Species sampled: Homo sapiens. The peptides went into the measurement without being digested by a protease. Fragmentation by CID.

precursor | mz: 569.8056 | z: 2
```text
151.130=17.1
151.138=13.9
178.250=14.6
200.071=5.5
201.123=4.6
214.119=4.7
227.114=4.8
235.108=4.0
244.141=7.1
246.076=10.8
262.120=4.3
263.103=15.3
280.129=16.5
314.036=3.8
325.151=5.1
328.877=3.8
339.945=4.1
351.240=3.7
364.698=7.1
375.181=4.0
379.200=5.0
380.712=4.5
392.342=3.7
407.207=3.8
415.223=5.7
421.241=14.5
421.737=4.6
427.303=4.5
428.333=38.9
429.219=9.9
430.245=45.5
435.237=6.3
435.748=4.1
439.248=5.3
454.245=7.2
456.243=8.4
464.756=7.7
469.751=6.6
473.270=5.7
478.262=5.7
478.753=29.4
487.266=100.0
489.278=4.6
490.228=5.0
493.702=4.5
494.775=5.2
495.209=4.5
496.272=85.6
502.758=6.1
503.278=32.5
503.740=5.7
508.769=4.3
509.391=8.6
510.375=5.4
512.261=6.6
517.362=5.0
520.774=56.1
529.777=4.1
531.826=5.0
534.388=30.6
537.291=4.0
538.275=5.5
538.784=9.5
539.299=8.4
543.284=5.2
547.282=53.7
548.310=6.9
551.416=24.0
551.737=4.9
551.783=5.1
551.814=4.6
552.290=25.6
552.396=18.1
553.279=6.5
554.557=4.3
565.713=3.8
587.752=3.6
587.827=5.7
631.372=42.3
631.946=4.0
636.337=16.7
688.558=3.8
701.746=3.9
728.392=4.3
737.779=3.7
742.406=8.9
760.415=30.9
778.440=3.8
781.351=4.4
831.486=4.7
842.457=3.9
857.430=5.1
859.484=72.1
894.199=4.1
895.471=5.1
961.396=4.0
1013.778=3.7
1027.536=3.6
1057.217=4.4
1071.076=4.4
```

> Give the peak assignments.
{"y2 +NF": 280.13, "y3 +V": 379.20, "y5 +KE": 636.34, "y7 +MK": 895.47, "b2 +SR": 244.14, "b3 +M": 375.18, "b4 +K": 503.28, "b5 +K": 631.37, "b6 +E": 760.42, "b6²⁺": 380.71, "b7 +V": 859.48, "b7²⁺": 430.25, "b8²⁺ +N": 487.27, "y2-H2O": 262.12, "y2-NH3": 263.10, "y4-H2O": 490.23, "b2-NH3": 227.11, "b6-H2O": 742.41, "b7-NH3": 842.46, "b7-H2O²⁺": 421.24, "b8-H2O²⁺": 478.26, "b8-NH3²⁺": 478.75, "a7": 831.49}

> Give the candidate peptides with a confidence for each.
SRMKKEVNF (near certain)